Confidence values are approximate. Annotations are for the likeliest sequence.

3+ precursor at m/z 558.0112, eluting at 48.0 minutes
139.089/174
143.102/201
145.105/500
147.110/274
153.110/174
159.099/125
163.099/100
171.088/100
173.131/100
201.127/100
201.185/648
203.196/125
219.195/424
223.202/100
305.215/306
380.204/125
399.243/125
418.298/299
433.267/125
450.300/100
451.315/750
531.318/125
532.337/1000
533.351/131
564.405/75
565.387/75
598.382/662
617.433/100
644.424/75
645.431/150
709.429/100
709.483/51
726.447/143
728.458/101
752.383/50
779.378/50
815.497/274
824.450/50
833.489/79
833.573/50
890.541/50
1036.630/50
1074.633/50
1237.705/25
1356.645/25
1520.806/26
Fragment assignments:
b1 418.30
y1 451.32
b2 532.34
y2 598.38
a3 617.43
b3 645.43
y3-NH3 709.43
y3 726.45
b4-H2O 728.46
b5-H2O 815.50
b5 833.49
b7 1074.63
y8-NH3 1237.71
Best match: [+304.2054]-LNITSLQFK[+304.2054] (high)
Mods: an iTRAQ 8-plex tag on the N-terminus and an iTRAQ 8-plex tag on K9; Chemical formula: C63[13C]14H130N18[15N]2O20; Mass error: -3.8 ppm; Bonds covered: 7 of 8; Protein: DNA-directed RNA polymerase I subunit RPA43 (POLR1F, Q3B726); Taxon: Homo sapiens; Neutral mass: 1671.012 Da

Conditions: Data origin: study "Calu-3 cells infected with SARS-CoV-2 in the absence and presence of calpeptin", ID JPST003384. The sample was obtained from Homo sapiens. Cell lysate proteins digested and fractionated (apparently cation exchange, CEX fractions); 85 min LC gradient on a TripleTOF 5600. Recorded for this sample: strain: Calu-3; material: cells. Cleaved with trypsin. These spectra were measured on TripleTOF 5600.